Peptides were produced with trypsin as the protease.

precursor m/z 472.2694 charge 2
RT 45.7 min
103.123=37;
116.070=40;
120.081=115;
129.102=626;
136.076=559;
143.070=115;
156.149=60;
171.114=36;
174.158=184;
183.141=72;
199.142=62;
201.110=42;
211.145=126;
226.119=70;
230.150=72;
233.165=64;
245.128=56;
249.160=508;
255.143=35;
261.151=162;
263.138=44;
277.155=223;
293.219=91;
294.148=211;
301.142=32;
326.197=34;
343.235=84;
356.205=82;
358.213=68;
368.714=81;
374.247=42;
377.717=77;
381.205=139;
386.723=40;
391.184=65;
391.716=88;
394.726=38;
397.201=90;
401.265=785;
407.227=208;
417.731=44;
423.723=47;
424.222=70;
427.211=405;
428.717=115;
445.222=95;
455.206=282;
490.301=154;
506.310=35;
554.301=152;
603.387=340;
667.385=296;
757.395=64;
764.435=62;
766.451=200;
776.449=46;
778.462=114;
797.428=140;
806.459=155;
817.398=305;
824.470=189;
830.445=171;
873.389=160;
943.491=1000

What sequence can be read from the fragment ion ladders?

For precursor m/z 472.2694 and charge 2+: neutral mass 942.524 Da.

y ladder, read from the C-terminal end, beginning with water plus a proton (19.018):
y2 294.148: +275.130 = a gap (could be F + Q, or K + M(+15.99), in either order)
y4 554.301: +260.153 = a gap (could be F + L/I, in either order)
y5 667.385: +113.084 = L/I
y6 830.445: +163.060 = Y
MH+ minus the last y ion: 113.09 = L/I

Beginning at a proton (1.007), read the b ions from the N-terminus:
b2 277.155: +276.148 = a gap (could be L/I + Y, in either order)
b? 797.428: +520.273 = residues not identified by this step
Subtracting water and the last b ion from MH+: 128.09 = K

Joining the ladders at b 797.428 and y 294.148: 147.04 = M(+15.99)

Partial sequence: LYL<260.153>M[+15.9949]K. I and L are not distinguished.

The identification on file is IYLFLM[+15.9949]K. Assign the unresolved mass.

260.153: FL, 260.152 by calculation
Total: 942.525 Da calculated, 942.524 Da from the precursor.

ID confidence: confident, 99%
Marked peaks: Imm-F = 120.081; y1-H2O = 129.102; Imm-Y = 136.076; y2-CH4SO = 230.150; a2 = 249.160; b2 = 277.155; y2 = 294.148; y3-CH4SO = 343.235; internal LFL = 374.247; internal YLF = 424.222; y4-CH4SO = 490.301; y4 = 554.301; y5-CH4SO = 603.387; y5 = 667.385; y6-CH4SO = 766.451; b6 = 797.428; y6 = 830.445